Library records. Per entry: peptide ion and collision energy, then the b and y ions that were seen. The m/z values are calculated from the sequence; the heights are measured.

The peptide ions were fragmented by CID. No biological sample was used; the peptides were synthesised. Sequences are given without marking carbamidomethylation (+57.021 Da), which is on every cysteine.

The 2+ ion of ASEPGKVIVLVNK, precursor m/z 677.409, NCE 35
261.16 : 30 (y2)
288.12 : 3 (b3)
335.18 : 3 (b7(2+))
343.23 : 6 (y6(2+))
360.22 : 18 (y3)
385.17 : 8 (b4)
391.72 : 13 (b8(2+))
441.26 : 11 (b9(2+))
442.19 : 4 (b5)
456.82 : 6 (y8(2+))
473.31 : 110 (y4)
485.33 : 10 (y9(2+))
533.85 : 160 (y10(2+))
547.33 : 12 (b11(2+))
570.29 : 12 (b6)
572.38 : 629 (y5)
598.37 : 26 (y11(2+))
604.36 : 24 (b12(2+))
641.89 : 14 (y12(2+))
669.36 : 224 (b7)
685.46 : 40 (y6)
782.44 : 999 (b8)
784.53 : 66 (y7)
881.51 : 45 (b9)
912.62 : 11 (y8)
969.65 : 7 (y9)
994.59 : 20 (b10)
1066.70 : 59 (y10)
1093.66 : 53 (b11)
1195.74 : 4 (y11)
1207.70 : 20 (b12)

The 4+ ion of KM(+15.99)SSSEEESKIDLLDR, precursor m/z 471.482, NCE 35
175.12 : 60 (y1)
182.09 : 1 (b3(2+))
202.12 : 35 (y3(2+))
258.66 : 43 (y4(2+))
269.12 : 24 (b5(2+))
276.14 : 18 (b2)
290.15 : 186 (y2)
291.51 : 28 (y7(3+))
316.17 : 147 (y5(2+))
320.52 : 9 (y8(3+))
333.64 : 249 (b6(2+))
363.54 : 52 (y9(3+))
372.72 : 26 (y6(2+))
380.50 : 59 (b10(3+))
398.16 : 408 (b7(2+))
403.23 : 250 (y3)
406.55 : 282 (y10(3+))
418.20 : 18 (b11(3+))
436.76 : 60 (y7(2+))
449.56 : 99 (y11(3+))
450.20 : 230 (b4)
456.54 : 141 (b12(3+))
462.68 : 999 (b8(2+))
478.58 : 12 (y12(3+))
480.28 : 195 (y8(2+))
494.23 : 138 (b13(3+))
506.20 : 39 (b9(2+))
516.31 : 90 (y4)
531.93 : 112 (b14(3+))
537.23 : 194 (b5)
544.80 : 479 (y9(2+))
570.25 : 91 (b10(2+))
570.27 : 91 (b15(3+))
585.61 : 37 (y15(3+))
609.32 : 585 (y10(2+))
626.79 : 80 (b11(2+))
631.34 : 53 (y5)
666.28 : 215 (b6)
673.84 : 110 (y11(2+))
684.30 : 381 (b12(2+))
717.36 : 12 (y12(2+))
740.85 : 295 (b13(2+))
744.43 : 16 (y6)
795.32 : 25 (b7)
797.39 : 13 (b14(2+))
804.39 : 2 (y14(2+))
854.90 : 1 (b15(2+))
872.52 : 1 (y7)
924.36 : 3 (b8)
959.55 : 1 (y8)
1011.39 : 1 (b9)
1139.49 : 1 (b10)

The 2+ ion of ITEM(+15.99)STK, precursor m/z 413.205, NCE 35
147.11 : 27 (y1)
215.14 : 291 (b2)
248.16 : 14 (y2)
306.14 : 11 (y5(2+))
335.19 : 38 (y3)
344.18 : 20 (b3)
356.66 : 64 (y6(2+))
482.23 : 77 (y4)
491.22 : 30 (b4)
578.25 : 23 (b5)
611.27 : 999 (y5)
679.30 : 39 (b6)
712.32 : 531 (y6)

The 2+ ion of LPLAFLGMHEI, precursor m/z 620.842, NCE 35
211.14 : 45 (b2)
261.14 : 33 (y2)
324.23 : 28 (b3)
350.18 : 14 (y6(2+))
395.27 : 57 (b4)
398.20 : 46 (y3)
459.23 : 20 (y8(2+))
490.77 : 220 (b9(2+))
529.24 : 81 (y4)
542.33 : 161 (b5)
555.29 : 999 (b10(2+))
564.30 : 504 (y10(2+))
586.27 : 147 (y5)
655.42 : 83 (b6)
699.35 : 107 (y6)
712.44 : 14 (b7)
843.48 : 42 (b8)
846.42 : 101 (y7)
917.45 : 73 (y8)
980.54 : 75 (b9)
1030.54 : 56 (y9)
1109.58 : 44 (b10)
1127.59 : 20 (y10)

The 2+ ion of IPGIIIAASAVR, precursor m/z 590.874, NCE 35
175.12 : 9 (y1)
211.14 : 28 (b2)
268.17 : 236 (b3)
274.19 : 18 (y2)
287.67 : 1 (y6(2+))
345.22 : 45 (y3)
381.25 : 357 (b4)
400.75 : 4 (y8(2+))
432.26 : 128 (y4)
457.30 : 1 (y9(2+))
485.81 : 3 (y10(2+))
494.33 : 295 (b5)
503.29 : 231 (y5)
534.33 : 999 (y11(2+))
574.33 : 430 (y6)
607.42 : 68 (b6)
678.45 : 66 (b7)
687.41 : 627 (y7)
749.49 : 39 (b8)
800.50 : 822 (y8)
836.52 : 5 (b9)
907.56 : 10 (b10)
913.58 : 45 (y9)
970.60 : 233 (y10)
1006.63 : 13 (b11)
1067.66 : 48 (y11)

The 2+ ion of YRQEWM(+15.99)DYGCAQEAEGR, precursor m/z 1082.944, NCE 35
320.17 : 13 (b2)
361.18 : 5 (y3)
432.22 : 66 (y4)
448.23 : 8 (b3)
489.21 : 1 (y9(2+))
561.26 : 17 (y5)
577.27 : 89 (b4)
594.74 : 3 (b8(2+))
623.25 : 1 (b9(2+))
628.25 : 1 (y11(2+))
689.32 : 20 (y6)
701.77 : 4 (y12(2+))
703.27 : 2 (b10(2+))
760.36 : 31 (y7)
763.35 : 27 (b5)
794.81 : 2 (y13(2+))
802.82 : 2 (b12(2+))
859.33 : 2 (y14(2+))
867.34 : 3 (b13(2+))
910.39 : 17 (b6)
920.39 : 22 (y8)
923.36 : 3 (y15(2+))
967.38 : 5 (b15(2+))
977.41 : 73 (y9)
995.89 : 3 (b16(2+))
1001.41 : 10 (y16(2+))
1025.41 : 500 (b7)
1140.47 : 999 (y10)
1188.48 : 19 (b8)
1245.50 : 10 (b9)
1255.50 : 50 (y11)
1402.54 : 11 (y12)
1405.53 : 10 (b10)
1476.57 : 11 (b11)
1588.62 : 45 (y13)
1604.63 : 8 (b12)
1717.66 : 8 (y14)
1733.67 : 35 (b13)
1804.71 : 6 (b14)
1845.72 : 8 (y15)
1933.75 : 36 (b15)
1990.77 : 9 (b16)

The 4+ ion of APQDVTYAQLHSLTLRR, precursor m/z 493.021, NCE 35
166.11 : 3 (y2(2+))
169.10 : 95 (b2)
175.12 : 40 (y1)
182.46 : 2 (y4(3+))
220.15 : 1 (y5(3+))
249.16 : 1 (y6(3+))
273.18 : 7 (y4(2+))
294.85 : 90 (y7(3+))
297.16 : 43 (b3)
329.72 : 18 (y5(2+))
331.22 : 11 (y2)
332.54 : 82 (y8(3+))
373.24 : 146 (y6(2+))
375.23 : 49 (y9(3+))
398.91 : 391 (y10(3+))
412.18 : 133 (b4)
441.77 : 622 (y7(2+))
444.30 : 25 (y3)
453.26 : 565 (y11(3+))
486.94 : 34 (y12(3+))
498.31 : 304 (y8(2+))
511.25 : 163 (b5)
519.97 : 263 (y13(3+))
545.35 : 33 (y4)
558.31 : 760 (y14(3+))
562.34 : 642 (y9(2+))
597.86 : 966 (y10(2+))
612.30 : 141 (b6)
633.35 : 473 (y16(3+))
656.32 : 7 (b12(2+))
658.44 : 17 (y5)
679.39 : 837 (y11(2+))
712.86 : 6 (b13(2+))
729.91 : 999 (y12(2+))
745.47 : 13 (y6)
763.39 : 2 (b14(2+))
775.36 : 122 (b7)
779.45 : 110 (y13(2+))
836.96 : 99 (y14(2+))
846.40 : 35 (b8)
882.53 : 1 (y7)
900.99 : 10 (y15(2+))
949.52 : 4 (y16(2+))
974.46 : 58 (b9)
995.61 : 1 (y8)
1087.54 : 9 (b10)

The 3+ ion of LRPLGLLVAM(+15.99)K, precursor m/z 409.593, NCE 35
147.11 : 6 (y1)
183.10 : 4 (y3(2+))
184.13 : 1 (b3(2+))
232.63 : 151 (y4(2+))
240.67 : 2 (b4(2+))
269.18 : 6 (b5(2+))
270.19 : 8 (b2)
289.17 : 307 (y5(2+))
294.15 : 30 (y2)
325.72 : 326 (b6(2+))
345.71 : 32 (y6(2+))
365.19 : 416 (y3)
367.25 : 25 (b3)
374.23 : 21 (y7(2+))
382.26 : 999 (b7(2+))
430.77 : 3 (y8(2+))
431.80 : 513 (b8(2+))
464.25 : 718 (y4)
467.32 : 37 (b9(2+))
479.29 : 10 (y9(2+))
480.33 : 17 (b4)
537.35 : 61 (b5)
540.83 : 34 (b10(2+))
557.34 : 2 (y10(2+))
577.34 : 209 (y5)
650.43 : 357 (b6)
690.42 : 4 (y6)
747.44 : 4 (y7)
763.52 : 110 (b7)

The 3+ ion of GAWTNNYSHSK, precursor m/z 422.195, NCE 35
129.07 : 58 (b2)
147.11 : 2 (y1)
186.11 : 3 (y3(2+))
229.62 : 5 (y4(2+))
234.14 : 4 (y2)
311.15 : 5 (y5(2+))
315.15 : 38 (b3)
368.17 : 11 (y6(2+))
371.20 : 20 (y3)
416.19 : 74 (b4)
458.24 : 23 (y4)
475.72 : 206 (y8(2+))
516.22 : 11 (b9(2+))
530.24 : 2 (b5)
559.74 : 281 (b10(2+))
568.76 : 999 (y9(2+))
604.28 : 2 (y10(2+))
621.30 : 7 (y5)
644.28 : 2 (b6)
735.34 : 2 (y6)
807.34 : 1 (b7)
849.38 : 3 (y7)
894.37 : 1 (b8)
950.43 : 1 (y8)

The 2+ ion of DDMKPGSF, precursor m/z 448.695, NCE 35
166.09 : 670 (y1)
231.06 : 512 (b2)
253.12 : 505 (y2)
268.15 : 43 (y5(2+))
294.13 : 54 (b5(2+))
310.14 : 29 (y3)
362.10 : 363 (b3)
366.16 : 165 (b7(2+))
391.18 : 221 (y7(2+))
407.19 : 671 (y4)
490.20 : 209 (b4)
535.29 : 571 (y5)
587.25 : 181 (b5)
644.27 : 212 (b6)
666.33 : 999 (y6)
731.30 : 473 (b7)
781.35 : 17 (y7)

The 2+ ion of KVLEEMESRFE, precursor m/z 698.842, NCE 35
228.17 : 28 (b2)
295.13 : 82 (y2)
300.17 : 2 (b5(2+))
334.16 : 1 (y5(2+))
341.25 : 66 (b3)
451.23 : 86 (y3)
464.20 : 1 (y7(2+))
470.30 : 83 (b4)
538.26 : 519 (y4)
551.78 : 563 (b9(2+))
585.26 : 18 (y9(2+))
599.34 : 111 (b5)
625.32 : 342 (b10(2+))
667.30 : 331 (y5)
730.38 : 94 (b6)
798.35 : 515 (y6)
859.42 : 262 (b7)
927.39 : 603 (y7)
946.46 : 48 (b8)
1056.43 : 496 (y8)
1102.56 : 107 (b9)
1169.51 : 999 (y9)
1249.62 : 23 (b10)
1268.58 : 449 (y10)

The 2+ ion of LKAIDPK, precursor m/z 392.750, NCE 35
147.11 : 22 (y1)
242.19 : 48 (b2)
244.17 : 819 (y2)
271.17 : 3 (b5(2+))
272.16 : 13 (y5(2+))
313.22 : 11 (b3)
336.21 : 24 (y6(2+))
359.19 : 18 (y3)
426.31 : 9 (b4)
472.28 : 19 (y4)
541.33 : 999 (b5)
543.31 : 113 (y5)
638.39 : 8 (b6)
671.41 : 7 (y6)

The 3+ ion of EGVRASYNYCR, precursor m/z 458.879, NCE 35
168.08 : 7 (y2(2+))
175.12 : 63 (y1)
187.07 : 5 (b2)
249.61 : 173 (y3(2+))
257.14 : 2 (b5(2+))
286.14 : 2 (b3)
300.66 : 8 (b6(2+))
306.63 : 486 (y4(2+))
335.15 : 341 (y2)
382.19 : 22 (b7(2+))
388.16 : 375 (y5(2+))
431.68 : 47 (y6(2+))
439.21 : 50 (b8(2+))
442.24 : 28 (b4)
467.20 : 26 (y7(2+))
498.21 : 752 (y3)
513.28 : 10 (b5)
520.74 : 48 (b9(2+))
545.25 : 44 (y8(2+))
600.31 : 17 (b6)
600.76 : 17 (b10(2+))
612.26 : 999 (y4)
623.29 : 34 (y10(2+))
763.37 : 11 (b7)
775.32 : 209 (y5)
862.35 : 2 (y6)
877.42 : 1 (b8)
933.39 : 2 (y7)

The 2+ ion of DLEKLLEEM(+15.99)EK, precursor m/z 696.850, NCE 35
229.12 : 74 (b2)
276.16 : 23 (y2)
341.14 : 13 (y5(2+))
358.16 : 125 (b3)
397.68 : 1 (y6(2+))
421.24 : 4 (b7(2+))
423.19 : 153 (y3)
454.23 : 6 (y7(2+))
485.76 : 27 (b8(2+))
486.26 : 213 (b4)
518.27 : 243 (y8(2+))
552.23 : 447 (y4)
559.28 : 4 (b9(2+))
582.79 : 237 (y9(2+))
599.34 : 447 (b5)
623.80 : 12 (b10(2+))
639.34 : 582 (y10(2+))
681.28 : 518 (y5)
712.42 : 185 (b6)
794.36 : 999 (y6)
841.47 : 355 (b7)
907.44 : 963 (y7)
970.51 : 89 (b8)
1035.54 : 237 (y8)
1117.54 : 31 (b9)
1164.58 : 83 (y9)
1246.59 : 82 (b10)